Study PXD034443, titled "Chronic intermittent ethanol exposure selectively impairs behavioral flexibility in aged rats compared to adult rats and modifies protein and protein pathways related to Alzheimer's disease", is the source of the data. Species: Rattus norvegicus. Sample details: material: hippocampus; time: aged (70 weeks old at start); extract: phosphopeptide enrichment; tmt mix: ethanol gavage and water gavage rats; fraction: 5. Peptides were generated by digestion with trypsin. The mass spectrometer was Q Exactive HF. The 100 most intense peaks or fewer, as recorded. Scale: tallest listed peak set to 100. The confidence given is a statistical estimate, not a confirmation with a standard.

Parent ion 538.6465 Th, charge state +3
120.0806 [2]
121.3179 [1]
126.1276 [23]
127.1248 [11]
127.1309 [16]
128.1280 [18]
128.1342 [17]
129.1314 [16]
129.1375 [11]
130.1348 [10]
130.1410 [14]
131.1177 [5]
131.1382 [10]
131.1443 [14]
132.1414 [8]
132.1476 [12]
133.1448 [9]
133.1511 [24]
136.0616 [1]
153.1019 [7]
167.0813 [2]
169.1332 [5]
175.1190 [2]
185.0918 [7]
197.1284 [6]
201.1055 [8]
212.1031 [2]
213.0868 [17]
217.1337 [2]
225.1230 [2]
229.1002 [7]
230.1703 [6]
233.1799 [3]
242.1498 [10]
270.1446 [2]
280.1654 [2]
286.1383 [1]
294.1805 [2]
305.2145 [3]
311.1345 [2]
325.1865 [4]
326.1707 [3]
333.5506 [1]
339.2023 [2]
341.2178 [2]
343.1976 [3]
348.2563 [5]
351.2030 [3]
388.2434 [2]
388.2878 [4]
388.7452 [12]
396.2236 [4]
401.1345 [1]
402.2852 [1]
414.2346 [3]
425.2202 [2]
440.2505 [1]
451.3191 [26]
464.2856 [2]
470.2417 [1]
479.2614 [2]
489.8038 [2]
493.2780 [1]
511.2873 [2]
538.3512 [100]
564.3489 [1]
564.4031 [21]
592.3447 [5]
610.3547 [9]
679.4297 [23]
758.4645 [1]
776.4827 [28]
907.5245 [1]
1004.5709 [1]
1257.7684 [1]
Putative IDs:
* LQTAPVPMPDLK[TMTpro], probability 99%
Formula: C67[13C]7H125N15[15N]2O20S
Calculated monoisotopic mass: 1612.9183 Da
Precursor error: -0.4 ppm
Bonds covered: 10 of 11
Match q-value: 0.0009
Precursor neutral mass: 1612.918 Da
Residues the ladder does not order: L1-Q2
Explained peaks: 451.3191 [y1] | 564.4031 [y2] | 679.4297 [y3] | 776.4827 [y4] | 388.7452 [y4^2+] | 907.5245 [y5] | 1004.5709 [y6] | 242.1498 [b2] | 343.1976 [b3] | 414.2346 [b4] | 511.2873 [b5] | 610.3547 [b6] | 225.1230 [b2-NH3] | 325.1865 [b3-H2O] | 326.1707 [b3-NH3] | 396.2236 [b4-H2O] | 493.2780 [b5-H2O] | 592.3447 [b6-H2O] | 169.1332 [int PV-CO] | 185.0918 [int PD-CO] | 197.1284 [int PV] | 201.1055 [int PM-CO] | 213.0868 [int PD] | 229.1002 [int PM] | 270.1446 [int TAP] | 294.1805 [int PVP] | 425.2202 [int PVPM] | 305.2145 [whole tag] | 126.1276 [tag reporter] | 127.1248 [tag reporter] | 127.1309 [tag reporter] | 128.1280 [tag reporter] | 128.1342 [tag reporter] | 129.1314 [tag reporter] | 129.1375 [tag reporter] | 130.1348 [tag reporter] | 130.1410 [tag reporter] | 131.1382 [tag reporter] | 131.1443 [tag reporter] | 132.1414 [tag reporter] | 132.1476 [tag reporter] | 133.1448 [tag reporter] | 133.1511 [tag reporter]